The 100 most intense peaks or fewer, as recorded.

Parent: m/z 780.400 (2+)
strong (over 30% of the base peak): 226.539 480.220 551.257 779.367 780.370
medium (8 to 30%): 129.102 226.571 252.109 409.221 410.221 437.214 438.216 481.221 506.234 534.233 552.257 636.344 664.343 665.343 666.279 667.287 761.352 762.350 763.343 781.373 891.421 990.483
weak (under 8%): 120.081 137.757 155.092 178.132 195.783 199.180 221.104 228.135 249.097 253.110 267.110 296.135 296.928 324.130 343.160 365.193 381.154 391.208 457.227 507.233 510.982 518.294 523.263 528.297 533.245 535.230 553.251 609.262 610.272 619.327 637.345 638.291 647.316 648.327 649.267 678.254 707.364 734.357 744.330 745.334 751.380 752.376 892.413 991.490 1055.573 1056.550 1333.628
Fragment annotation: y8-H2O(2+) (437.214); y9 (990.483); y8 (891.421); y9 13C (991.490); y12 (1333.628); b4 (457.227); a2 (199.180); y4 (518.294)
Candidates:
1) LLDDIVGNSDTIER, probability 0.90
Mods: none
Formula: C65H110N18O26
Calculated mass: 1558.7839 Da
Cleavages seen: 5 of 13
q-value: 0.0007
Protein match: Replication factor C subunit 4 (FOMPIDRAFT_1029784, S8EA76)
Position in protein: 33-46
Precursor neutral mass: 1558.785 Da
Stretches of unproven order: G7-D10, T11-R14

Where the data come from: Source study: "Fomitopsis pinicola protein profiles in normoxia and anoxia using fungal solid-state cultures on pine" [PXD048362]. Sample species: Fomitopsis pinicola. Proteins were proteolysed with trypsin. Instrument of acquisition: Orbitrap Exploris 480.